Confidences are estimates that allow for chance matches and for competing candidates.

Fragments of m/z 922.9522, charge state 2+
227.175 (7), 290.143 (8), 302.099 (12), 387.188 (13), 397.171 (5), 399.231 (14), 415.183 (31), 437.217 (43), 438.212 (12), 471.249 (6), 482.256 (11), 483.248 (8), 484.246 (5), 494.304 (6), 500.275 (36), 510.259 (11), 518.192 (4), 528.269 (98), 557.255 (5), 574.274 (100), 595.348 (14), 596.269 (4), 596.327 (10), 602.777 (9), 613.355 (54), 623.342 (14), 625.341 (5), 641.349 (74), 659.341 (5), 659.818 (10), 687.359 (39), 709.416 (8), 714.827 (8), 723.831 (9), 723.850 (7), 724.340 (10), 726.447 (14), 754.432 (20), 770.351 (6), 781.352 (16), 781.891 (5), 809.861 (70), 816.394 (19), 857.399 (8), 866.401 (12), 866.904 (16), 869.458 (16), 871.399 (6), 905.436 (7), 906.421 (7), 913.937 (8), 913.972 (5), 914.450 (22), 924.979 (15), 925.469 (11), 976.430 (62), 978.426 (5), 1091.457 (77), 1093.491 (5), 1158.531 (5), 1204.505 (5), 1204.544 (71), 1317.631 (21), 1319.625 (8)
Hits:
- LLGDEILDC(+57.02)EIHFDR [0.99]
Modified residues: carbamidomethylation on C9
Formula: C80H125N21O27S
Monoisotopic mass: 1843.8774 Da
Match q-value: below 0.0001
Observed mass: 1843.890 Da
Order taken from the database: D14-R15
Peak assignments: b2 (227.175); y2 (290.143); GDE internal (302.099); b4 (399.231); LGDE internal (415.183); y3 (437.217); a5 (500.275); b5-H2O (510.259); LDC(+57.02)E internal (518.192); b5 (528.269); y4-NH3 (557.255); y4 (574.274); y9++ (602.777); a6 (613.355); b6-H2O (623.342); b6 (641.349); y5 (687.359); y11-H2O++ (714.827); y11++ (723.831); b7 (754.432); y12++ (781.352); y13++ (809.861); y6 (816.394); y14-H2O++ (857.399); y14++ (866.401); y14++ M+1 (866.904); b8 (869.458); prec-H2O++ (913.937); y7 (976.430); y8 (1091.457); b10 (1158.531); y9 (1204.544); y10 (1317.631)

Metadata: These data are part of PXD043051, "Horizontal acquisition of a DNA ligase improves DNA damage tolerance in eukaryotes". The sample was obtained from Adineta vaga. Conditions of this sample: material: whole animal soluble protein extract. Enzyme used for proteolysis: trypsin. Mass spectrometer: timsTOF Pro.